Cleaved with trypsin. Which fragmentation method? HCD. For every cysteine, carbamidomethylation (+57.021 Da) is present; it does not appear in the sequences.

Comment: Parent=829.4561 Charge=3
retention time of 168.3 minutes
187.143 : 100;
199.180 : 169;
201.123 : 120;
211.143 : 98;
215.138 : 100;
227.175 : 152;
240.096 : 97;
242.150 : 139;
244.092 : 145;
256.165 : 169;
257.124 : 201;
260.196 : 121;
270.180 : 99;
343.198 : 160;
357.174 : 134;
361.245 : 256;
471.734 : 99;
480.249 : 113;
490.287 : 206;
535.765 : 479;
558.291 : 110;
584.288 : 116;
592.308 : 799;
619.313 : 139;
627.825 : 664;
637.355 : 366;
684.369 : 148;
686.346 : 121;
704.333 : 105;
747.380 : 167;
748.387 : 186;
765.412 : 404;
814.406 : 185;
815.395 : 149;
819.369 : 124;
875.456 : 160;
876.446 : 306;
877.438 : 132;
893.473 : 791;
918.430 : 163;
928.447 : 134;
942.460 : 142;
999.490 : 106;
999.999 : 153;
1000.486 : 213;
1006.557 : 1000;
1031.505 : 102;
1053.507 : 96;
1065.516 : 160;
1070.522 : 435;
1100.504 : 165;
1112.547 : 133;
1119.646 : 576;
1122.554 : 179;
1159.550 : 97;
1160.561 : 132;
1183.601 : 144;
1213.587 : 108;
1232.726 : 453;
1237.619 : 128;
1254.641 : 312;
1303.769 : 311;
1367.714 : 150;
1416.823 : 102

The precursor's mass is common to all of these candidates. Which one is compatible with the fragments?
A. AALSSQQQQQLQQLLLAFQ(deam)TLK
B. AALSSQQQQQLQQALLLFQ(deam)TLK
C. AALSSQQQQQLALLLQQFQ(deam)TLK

It's C: AALSSQQQQQLALLLQQFQ(deam)TLK. b and y ions matched to peaks: 14 for A, 14 for B and 20 for C.

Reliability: high
Explained peaks: 187.143 int. TL-CO; 199.180 int. LL-CO; 201.123 int. LS; 215.138 int. TL; 227.175 int. LL; 242.150 int. QL; 256.165 b3; 257.124 int. QQ; 260.196 y2; 343.198 b4; 361.245 y3; 490.287 y4; 558.291 b6; 637.355 y5; 686.346 b7; 748.387 y6-NH3; 765.412 y6; 814.406 b8; 875.456 y7-H2O; 876.446 y7-NH3; 893.473 y7; 942.460 b9; 1006.557 y8; 1053.507 b10-NH3; 1070.522 b10; 1119.646 y9; 1183.601 b11; 1232.726 y10; 1237.619 b12-NH3; 1254.641 b12; 1303.769 y11; 1367.714 b13